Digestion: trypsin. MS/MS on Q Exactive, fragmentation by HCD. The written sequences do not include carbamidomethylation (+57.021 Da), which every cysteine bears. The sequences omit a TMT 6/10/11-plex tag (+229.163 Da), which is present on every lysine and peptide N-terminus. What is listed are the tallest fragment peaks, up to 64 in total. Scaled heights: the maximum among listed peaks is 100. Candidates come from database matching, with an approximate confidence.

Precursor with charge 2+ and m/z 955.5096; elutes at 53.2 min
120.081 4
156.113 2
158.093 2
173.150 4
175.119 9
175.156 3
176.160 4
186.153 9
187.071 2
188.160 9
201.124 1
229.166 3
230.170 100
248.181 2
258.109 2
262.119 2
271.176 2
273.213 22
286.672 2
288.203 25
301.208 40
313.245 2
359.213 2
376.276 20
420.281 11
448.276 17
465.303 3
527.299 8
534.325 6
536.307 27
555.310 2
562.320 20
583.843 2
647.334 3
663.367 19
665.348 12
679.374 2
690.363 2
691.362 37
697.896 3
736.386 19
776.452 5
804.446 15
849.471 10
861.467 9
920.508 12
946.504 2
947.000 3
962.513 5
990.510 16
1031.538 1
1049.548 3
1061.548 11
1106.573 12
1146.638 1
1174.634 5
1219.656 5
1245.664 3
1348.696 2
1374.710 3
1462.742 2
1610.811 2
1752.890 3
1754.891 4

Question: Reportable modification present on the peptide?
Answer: No, nothing to report.

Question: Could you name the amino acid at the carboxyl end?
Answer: Lysine, symbol K.

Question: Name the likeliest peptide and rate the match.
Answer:
  AFNELGEALAECK (0.99)

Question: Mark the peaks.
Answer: {"120.081": "Imm-F", "187.071": "internal GE", "230.170": "whole tag", "258.109": "internal GEA", "262.119": "internal FN", "273.213": "a1", "301.208": "b1", "376.276": "y1", "420.281": "a2", "448.276": "b2", "534.325": "a3", "536.307": "y2", "562.320": "b3", "647.334": "y3-H2O", "663.367": "a4", "665.348": "y3", "691.362": "b4", "736.386": "y4", "776.452": "a5", "804.446": "b5", "849.471": "y5", "861.467": "b6", "920.508": "y6", "946.504": "p-H2O^2+", "947.000": "p-NH3^2+", "962.513": "a7", "990.510": "b7", "1031.538": "y7-H2O", "1049.548": "y7", "1061.548": "b8", "1106.573": "y8", "1146.638": "a9", "1174.634": "b9", "1219.656": "y9", "1245.664": "b10", "1348.696": "y10", "1374.710": "b11", "1462.742": "y11"}

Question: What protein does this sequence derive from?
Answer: Myosin-binding protein C, fast-type (Mybpc2, Q5XKE0), residues 1117 to 1129.